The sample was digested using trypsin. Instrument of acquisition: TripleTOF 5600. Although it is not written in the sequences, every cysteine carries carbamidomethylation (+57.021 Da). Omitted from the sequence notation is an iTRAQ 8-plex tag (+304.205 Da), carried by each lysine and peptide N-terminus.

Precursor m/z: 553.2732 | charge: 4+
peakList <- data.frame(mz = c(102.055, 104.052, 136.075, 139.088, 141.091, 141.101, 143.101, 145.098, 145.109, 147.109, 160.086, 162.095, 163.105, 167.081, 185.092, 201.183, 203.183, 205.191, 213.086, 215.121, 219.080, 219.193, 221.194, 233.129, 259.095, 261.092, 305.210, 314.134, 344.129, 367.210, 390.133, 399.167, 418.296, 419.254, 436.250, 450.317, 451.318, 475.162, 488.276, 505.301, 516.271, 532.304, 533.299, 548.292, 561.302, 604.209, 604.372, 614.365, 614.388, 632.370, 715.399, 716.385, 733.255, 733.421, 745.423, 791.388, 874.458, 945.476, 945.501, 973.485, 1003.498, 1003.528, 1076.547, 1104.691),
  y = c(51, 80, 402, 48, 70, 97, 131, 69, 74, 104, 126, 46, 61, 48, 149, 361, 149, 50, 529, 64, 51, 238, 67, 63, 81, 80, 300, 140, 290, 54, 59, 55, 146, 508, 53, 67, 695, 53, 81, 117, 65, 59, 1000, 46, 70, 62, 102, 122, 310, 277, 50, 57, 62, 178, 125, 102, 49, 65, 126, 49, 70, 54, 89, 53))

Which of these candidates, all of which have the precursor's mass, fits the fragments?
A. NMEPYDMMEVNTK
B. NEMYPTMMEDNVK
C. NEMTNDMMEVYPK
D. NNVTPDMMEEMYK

NNVTPDMMEEMYK, choice D. Looking at matched b and y ions, we get 2 for A, 3 for B, 3 for C and 11 for D.

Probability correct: 99%
Labelled peaks:
102.06 → E immonium
104.05 → M immonium
136.08 → Y immonium
185.09 → internal PD-CO
213.09 → internal PD
259.10 → internal EE
261.09 → internal ME
314.13 → internal TPD
344.13 → internal PDM
390.13 → internal MEE
419.25 → b(1)
451.32 → y(1)
505.30 → a(2)
516.27 → b(2)-NH3
533.30 → b(2)
604.21 → internal PDMME
604.37 → a(3)
614.37 → b(3)-H2O
614.39 → y(2)
632.37 → b(3)
715.40 → b(4)-H2O
716.39 → b(4)-NH3
733.26 → internal PDMMEE
733.42 → b(4)
745.42 → y(3)
874.46 → y(4)
945.50 → b(6)
1003.50 → y(5)
1076.55 → b(7)